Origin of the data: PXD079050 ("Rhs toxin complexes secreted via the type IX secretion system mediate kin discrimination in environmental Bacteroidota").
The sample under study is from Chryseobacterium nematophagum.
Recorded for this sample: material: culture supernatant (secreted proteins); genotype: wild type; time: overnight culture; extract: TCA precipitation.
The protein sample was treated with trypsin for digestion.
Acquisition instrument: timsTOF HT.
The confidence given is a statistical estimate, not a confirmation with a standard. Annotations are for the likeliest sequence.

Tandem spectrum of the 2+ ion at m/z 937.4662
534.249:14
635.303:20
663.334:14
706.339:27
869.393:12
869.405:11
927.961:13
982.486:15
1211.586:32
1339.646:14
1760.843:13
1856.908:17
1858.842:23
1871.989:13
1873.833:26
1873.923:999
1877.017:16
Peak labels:
534.249: y5
635.303: y6
706.339: y7
869.405: y8
982.486: y9
1211.586: y12
1339.646: y13
927.961: precursor-18(2+)
Best hit: LKEYQGTALYATGNTDK isolated at M+1 (0.90)